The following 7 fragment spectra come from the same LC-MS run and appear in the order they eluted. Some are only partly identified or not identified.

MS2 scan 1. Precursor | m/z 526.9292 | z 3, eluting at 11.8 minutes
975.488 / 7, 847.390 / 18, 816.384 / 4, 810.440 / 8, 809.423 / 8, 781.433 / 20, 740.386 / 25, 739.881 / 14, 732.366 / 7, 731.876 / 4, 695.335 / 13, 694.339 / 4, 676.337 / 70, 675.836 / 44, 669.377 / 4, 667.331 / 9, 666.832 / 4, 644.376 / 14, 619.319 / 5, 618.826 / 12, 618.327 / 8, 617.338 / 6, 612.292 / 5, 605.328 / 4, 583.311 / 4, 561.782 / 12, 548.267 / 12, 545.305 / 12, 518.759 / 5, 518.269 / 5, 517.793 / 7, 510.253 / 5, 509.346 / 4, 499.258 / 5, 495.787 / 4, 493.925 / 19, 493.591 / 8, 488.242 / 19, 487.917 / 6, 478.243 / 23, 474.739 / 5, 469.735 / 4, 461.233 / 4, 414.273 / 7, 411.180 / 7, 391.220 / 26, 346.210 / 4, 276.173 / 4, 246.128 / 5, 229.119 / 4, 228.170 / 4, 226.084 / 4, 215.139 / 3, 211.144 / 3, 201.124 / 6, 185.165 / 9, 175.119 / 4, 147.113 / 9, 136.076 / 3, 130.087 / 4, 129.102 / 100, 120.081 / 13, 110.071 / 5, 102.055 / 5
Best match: IVKGENNEFSDAQK, fairly high
Matched peaks:
| m/z | ion |
|---|---|
| 129.102 | y1-18 |
| 120.081 | imm. F |
| 695.335 | y6 |
| 548.267 | y5 |
| 147.113 | y1 |
| 185.165 | a2 |
| 102.055 | imm. E |
| 461.233 | y4 |
| 346.210 | y3 |
| 130.087 | y1-17 |

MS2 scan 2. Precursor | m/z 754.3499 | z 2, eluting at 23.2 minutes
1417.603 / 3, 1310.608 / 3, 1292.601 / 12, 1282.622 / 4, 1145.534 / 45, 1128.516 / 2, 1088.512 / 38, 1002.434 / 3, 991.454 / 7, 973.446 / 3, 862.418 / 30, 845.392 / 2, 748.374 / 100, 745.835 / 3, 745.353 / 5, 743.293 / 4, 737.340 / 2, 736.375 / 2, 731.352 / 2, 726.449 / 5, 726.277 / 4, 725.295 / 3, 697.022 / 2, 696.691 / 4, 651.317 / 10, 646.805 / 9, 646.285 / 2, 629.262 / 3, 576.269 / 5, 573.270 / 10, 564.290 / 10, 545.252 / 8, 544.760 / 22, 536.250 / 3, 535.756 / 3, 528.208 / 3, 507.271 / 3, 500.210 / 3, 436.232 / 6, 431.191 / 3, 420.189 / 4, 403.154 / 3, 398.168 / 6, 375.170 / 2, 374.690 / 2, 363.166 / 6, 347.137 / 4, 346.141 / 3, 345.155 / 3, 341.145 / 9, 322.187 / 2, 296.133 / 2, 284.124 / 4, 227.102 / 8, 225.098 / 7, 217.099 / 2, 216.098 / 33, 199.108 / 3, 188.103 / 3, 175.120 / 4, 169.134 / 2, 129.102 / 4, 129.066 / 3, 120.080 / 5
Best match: no confident match

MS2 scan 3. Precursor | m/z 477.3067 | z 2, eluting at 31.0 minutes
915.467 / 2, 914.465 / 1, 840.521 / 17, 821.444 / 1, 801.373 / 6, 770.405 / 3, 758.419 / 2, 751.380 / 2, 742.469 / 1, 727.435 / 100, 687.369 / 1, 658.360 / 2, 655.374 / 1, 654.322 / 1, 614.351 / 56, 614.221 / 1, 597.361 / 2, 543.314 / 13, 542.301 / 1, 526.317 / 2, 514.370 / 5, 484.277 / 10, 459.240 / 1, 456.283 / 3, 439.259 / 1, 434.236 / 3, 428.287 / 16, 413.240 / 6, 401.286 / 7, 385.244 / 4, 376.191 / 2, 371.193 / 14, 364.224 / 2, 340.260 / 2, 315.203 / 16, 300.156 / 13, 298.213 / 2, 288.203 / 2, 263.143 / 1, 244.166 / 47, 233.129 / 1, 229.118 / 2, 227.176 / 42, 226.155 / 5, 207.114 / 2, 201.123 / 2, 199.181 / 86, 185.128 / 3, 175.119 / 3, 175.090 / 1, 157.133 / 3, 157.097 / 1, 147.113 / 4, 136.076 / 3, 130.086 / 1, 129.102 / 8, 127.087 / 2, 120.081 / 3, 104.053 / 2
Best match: LLIADIAPK, high
Matched peaks:
| m/z | ion |
|---|---|
| 727.435 | y7 |
| 199.181 | a2 |
| 614.351 | y6 |
| 244.166 | y2 |
| 227.176 | b2 |
| 840.521 | y8 |
| 315.203 | y3 |
| 428.287 | y4 |
| 371.193 | int ADIA |
| 300.156 | int IAD |
| 543.314 | y5 |
| 129.102 | y1-18 |
| 413.240 | int LIAD |
| 226.155 | y2-18 |
| 147.113 | y1 |
| 185.128 | int IA |
| 157.133 | int IA-28 |
| 201.123 | int DI-28 |
| 340.260 | b3 |
| 298.213 | int LIA |
| 364.224 | y7^2+ |
| 229.118 | int DI |
| 130.086 | y1-17 |

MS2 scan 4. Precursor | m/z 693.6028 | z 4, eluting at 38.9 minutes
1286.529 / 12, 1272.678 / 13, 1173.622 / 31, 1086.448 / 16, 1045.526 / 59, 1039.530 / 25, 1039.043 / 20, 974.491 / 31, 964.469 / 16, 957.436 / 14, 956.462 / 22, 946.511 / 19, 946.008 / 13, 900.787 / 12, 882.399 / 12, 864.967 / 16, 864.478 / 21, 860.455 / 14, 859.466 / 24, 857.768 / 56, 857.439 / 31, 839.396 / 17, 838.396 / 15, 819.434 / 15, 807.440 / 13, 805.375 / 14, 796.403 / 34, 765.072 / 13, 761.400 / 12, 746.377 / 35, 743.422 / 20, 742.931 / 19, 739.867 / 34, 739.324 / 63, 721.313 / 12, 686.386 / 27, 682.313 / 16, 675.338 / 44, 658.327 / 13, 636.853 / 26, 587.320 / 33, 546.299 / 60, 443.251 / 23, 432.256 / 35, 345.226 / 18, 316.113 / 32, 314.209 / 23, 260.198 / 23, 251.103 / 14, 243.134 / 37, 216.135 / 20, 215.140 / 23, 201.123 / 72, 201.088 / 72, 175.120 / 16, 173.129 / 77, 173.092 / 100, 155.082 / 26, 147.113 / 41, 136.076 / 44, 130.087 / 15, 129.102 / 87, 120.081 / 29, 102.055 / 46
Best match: no reliable match

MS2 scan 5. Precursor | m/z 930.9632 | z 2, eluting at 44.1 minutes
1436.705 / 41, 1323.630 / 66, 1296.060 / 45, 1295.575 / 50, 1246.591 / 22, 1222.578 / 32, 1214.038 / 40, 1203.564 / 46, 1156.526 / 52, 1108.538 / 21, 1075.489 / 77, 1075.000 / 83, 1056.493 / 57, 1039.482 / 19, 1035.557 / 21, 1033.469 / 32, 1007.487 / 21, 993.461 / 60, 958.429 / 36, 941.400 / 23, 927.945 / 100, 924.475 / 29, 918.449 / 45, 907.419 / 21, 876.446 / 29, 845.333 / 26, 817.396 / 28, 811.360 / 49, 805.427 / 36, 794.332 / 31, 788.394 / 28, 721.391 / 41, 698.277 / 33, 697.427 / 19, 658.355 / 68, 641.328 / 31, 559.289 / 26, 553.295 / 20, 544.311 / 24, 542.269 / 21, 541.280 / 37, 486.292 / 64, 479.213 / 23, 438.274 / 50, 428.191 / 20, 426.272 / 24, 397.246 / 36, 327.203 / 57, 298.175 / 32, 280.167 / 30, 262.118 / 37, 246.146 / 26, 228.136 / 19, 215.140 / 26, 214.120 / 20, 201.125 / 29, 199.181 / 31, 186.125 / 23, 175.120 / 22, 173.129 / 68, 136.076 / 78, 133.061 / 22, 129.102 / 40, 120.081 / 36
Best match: FNPSLVFPNEENNLLN, fairly high
Matched peaks:
| m/z | ion |
|---|---|
| 658.355 | b6 |
| 1056.493 | y9 |
| 1203.564 | y10 |
| 262.118 | b2 |
| 541.280 | b5-18 |
| 120.081 | imm. F |
| 397.246 | int PSLV |
| 805.427 | b7 |
| 698.277 | int PNEENN |
| 298.175 | int PSL |
| 641.328 | b6-17 |
| 280.167 | int PSL-18 |
| 788.394 | b7-17 |
| 559.289 | b5 |
| 246.146 | y2 |
| 544.311 | int PSLVF |
| 133.061 | y1 |
| 542.269 | b5-17 |
| 428.191 | b4-18 |
| 1039.482 | y9-17 |
| 228.136 | y2-18 |
Probably mixed in: LVNVLTNTMGDAFPELK, 2+, precursor 931.49. Ions: b3 327.203, b4 426.272, y4 486.292, y8 876.446, y9 1007.487, y10 1108.538, y11 1222.578, y12 1323.630, y13 1436.705

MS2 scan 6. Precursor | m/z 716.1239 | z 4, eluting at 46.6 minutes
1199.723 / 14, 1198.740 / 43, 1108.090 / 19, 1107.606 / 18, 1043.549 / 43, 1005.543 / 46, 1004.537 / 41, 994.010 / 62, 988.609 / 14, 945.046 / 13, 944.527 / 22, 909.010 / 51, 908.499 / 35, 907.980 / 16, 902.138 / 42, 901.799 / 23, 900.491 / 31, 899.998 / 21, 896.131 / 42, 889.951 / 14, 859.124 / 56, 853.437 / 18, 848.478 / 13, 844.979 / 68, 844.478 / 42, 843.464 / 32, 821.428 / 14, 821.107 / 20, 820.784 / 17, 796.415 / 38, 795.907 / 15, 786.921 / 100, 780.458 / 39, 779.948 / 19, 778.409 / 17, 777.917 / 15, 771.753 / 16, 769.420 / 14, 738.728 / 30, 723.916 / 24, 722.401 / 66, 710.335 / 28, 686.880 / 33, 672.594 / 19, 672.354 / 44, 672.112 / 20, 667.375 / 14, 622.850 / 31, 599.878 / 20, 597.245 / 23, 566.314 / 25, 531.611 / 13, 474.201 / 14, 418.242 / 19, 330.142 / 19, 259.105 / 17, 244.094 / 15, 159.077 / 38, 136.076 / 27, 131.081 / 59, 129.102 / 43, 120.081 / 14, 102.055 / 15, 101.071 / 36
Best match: none found

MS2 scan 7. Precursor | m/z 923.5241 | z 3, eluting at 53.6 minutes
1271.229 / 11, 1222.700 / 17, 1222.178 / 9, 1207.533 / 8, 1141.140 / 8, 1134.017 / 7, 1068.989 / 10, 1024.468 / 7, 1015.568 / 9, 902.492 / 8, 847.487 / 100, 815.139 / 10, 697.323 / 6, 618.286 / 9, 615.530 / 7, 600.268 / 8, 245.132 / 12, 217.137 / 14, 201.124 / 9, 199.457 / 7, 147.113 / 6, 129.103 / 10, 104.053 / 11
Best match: no reliable match

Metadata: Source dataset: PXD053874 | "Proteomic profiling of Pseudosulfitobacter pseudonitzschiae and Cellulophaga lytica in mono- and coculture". The study's record names Cellulophaga lytica and Pseudosulfitobacter pseudonitzschiae. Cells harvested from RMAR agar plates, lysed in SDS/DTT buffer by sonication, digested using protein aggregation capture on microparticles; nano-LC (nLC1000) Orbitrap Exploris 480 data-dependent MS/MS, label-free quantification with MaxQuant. Conditions of this sample: material: cells from agar colonies; medium: RMAR agar (1.2% agar). The digestion used trypsin. Instrument: Orbitrap Exploris 480; fragmentation: HCD.